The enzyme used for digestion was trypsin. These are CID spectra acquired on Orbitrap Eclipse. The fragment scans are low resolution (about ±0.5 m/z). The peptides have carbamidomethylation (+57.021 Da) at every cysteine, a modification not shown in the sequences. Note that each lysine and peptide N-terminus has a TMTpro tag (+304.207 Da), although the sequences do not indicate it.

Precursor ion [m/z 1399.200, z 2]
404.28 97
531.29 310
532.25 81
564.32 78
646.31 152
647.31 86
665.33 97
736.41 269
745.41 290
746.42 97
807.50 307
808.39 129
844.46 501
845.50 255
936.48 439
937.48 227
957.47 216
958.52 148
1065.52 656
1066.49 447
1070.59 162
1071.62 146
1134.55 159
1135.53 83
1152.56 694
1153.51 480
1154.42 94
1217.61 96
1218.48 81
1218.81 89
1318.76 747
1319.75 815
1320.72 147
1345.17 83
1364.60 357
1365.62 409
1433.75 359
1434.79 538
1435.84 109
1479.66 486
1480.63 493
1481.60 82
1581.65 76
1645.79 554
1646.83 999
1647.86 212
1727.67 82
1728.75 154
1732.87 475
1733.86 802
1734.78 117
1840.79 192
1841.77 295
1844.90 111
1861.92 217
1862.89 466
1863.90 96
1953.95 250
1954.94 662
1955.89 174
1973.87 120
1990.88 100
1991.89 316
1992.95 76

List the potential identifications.
VCTAAEESPDDTFLIVVDEINR
Confidence in the match: 99%

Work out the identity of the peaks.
{"b1": 404.28, "y4": 531.29, "y4 13C": 532.25, "b2": 564.32, "y5": 646.31, "b3": 665.33, "b4": 736.41, "y6": 745.41, "y6 13C": 746.42, "b5": 807.50, "b5 13C": 808.39, "y7": 844.46, "y7 13C": 845.50, "b6": 936.48, "b6 13C": 937.48, "y8": 957.47, "y8 13C": 958.52, "b7": 1065.52, "b7 13C": 1066.49, "y9": 1070.59, "b8-H2O": 1134.55, "b8-H2O 13C": 1135.53, "b8": 1152.56, "b8 13C": 1153.51, "y10": 1217.61, "y10 13C": 1218.48, "y11": 1318.76, "b10": 1364.60, "y12": 1433.75, "b11": 1479.66, "b11 13C": 1480.63, "y14": 1645.79, "b13": 1727.67, "y15": 1732.87, "b14": 1840.79, "y16-NH3": 1844.90, "y16": 1861.92, "b15": 1953.95, "y17-NH3": 1973.87, "y17": 1990.88}

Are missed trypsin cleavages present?
None.

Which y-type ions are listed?
y4, y5, y6, y7, y8, y9, y10, y11, y12, y14, y15, y16 and y17.

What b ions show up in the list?
b1, b2, b3, b4, b5, b6, b7, b8, b10, b11, b13, b14 and b15.